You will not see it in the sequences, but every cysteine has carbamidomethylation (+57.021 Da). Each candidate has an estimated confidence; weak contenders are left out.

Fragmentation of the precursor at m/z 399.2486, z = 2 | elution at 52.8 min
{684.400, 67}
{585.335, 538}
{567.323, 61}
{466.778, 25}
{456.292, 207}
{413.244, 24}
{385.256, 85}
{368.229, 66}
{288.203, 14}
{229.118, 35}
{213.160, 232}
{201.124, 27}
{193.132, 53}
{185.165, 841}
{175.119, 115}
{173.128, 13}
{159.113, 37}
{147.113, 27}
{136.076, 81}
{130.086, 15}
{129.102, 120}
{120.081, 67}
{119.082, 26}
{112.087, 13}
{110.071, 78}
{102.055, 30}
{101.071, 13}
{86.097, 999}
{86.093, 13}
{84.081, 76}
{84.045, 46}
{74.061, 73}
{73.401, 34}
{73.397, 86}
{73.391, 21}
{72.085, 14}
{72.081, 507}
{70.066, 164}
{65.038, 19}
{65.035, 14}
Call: LVEAPLR [0.99]
Mods: none
Chemical formula: C36H64N10O10
Precursor error: +2.5 ppm
Share of listed intensity explained: 82%
Source protein: Uncharacterized protein (NEMVEDRAFT_v1g233881, A7RFJ9)
Protein positions: 314-320
Precursor neutral mass: 796.483 Da
Stretches of unproven order: none
Peak labels:
86.097	immonium L/I
185.165	a2
585.335	y5
72.081	immonium V
213.160	b2
456.292	y4
70.066	immonium P
175.119	y1
385.256	y3
684.400	y6
368.229	y3-NH3
567.323	y5-H2O
84.045	immonium E-H2O
229.118	VE internal
102.055	immonium E
201.124	VE-CO internal
413.244	b4
288.203	y2
112.087	immonium R-NH3

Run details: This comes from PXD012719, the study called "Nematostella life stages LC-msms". Derived from Nematostella vectensis. The digest was prepared with trypsin. Instrument and fragmentation method: Q Exactive, HCD.